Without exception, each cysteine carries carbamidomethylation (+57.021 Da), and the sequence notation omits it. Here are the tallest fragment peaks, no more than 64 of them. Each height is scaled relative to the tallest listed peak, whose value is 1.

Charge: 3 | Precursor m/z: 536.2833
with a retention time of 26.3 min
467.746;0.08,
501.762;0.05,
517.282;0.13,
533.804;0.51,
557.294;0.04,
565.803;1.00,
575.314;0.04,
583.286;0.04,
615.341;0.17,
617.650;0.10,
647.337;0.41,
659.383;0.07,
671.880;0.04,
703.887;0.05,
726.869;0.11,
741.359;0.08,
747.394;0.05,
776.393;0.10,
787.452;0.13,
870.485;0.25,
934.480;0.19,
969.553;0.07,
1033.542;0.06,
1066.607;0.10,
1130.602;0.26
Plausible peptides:
  AEIYPVM[Oxidation]QNEIRK 0.99
Modifications: oxidation on M7 | Formula: C70H115N19O22S | Share of listed intensity explained: 86% | Bonds covered: 7 of 12 | Neutral mass: 1605.828 Da | Peptide ends: one end was not made by the enzyme | Order not shown by the fragments: A1-E2, N9-K13
Matched peaks: 467.746 y7^2+; 517.282 y8^2+; 533.804 y9-64^2+; 557.294 y9-17^2+; 565.803 y9^2+; 615.341 y10-64^2+; 647.337 y10^2+; 659.383 y5; 671.880 y11-64^2+; 703.887 y11^2+; 787.452 y6; 870.485 y7-64; 934.480 y7; 969.553 y8-64; 1033.542 y8; 1066.607 y9-64; 1130.602 y9

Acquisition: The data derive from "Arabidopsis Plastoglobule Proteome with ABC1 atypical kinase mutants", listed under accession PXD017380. This sample is of Arabidopsis thaliana origin. Experimental condition: strain: Col-0; time: 2.5 weeks growth; medium: soil, 16 hour photoperiod. The digesting enzyme was trypsin. Mass spectrometer used: Q Exactive.